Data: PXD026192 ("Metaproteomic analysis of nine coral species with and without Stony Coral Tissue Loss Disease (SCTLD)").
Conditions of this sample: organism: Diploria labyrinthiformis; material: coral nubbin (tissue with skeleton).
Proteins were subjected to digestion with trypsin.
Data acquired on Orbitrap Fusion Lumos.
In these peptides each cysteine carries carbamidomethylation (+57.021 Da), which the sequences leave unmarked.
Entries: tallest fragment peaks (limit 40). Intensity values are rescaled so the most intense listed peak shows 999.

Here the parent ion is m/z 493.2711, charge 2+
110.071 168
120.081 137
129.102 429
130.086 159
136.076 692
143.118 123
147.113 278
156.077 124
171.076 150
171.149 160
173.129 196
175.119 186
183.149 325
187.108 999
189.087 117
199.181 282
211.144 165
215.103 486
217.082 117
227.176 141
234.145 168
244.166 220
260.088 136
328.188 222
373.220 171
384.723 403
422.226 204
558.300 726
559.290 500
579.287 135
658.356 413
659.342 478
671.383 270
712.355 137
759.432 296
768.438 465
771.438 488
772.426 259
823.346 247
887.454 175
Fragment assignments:
y1 +K 147.113
y2 +S 234.145
y4 +ST 422.226
y5 +H 559.290
y6 +V 658.356
y7 +L 771.438
b2 +DV 215.103
b3 +L 328.188
y1-H2O 129.102
y1-NH3 130.086
a2 187.108
imm(H) 110.071
Putative peptide: DVLVHSTSK - almost certain, 99%
Elemental formula: C42H72N12O15
Theoretical neutral mass: 984.5240 Da
Matched intensity: 39%
Precursor neutral mass: 984.528 Da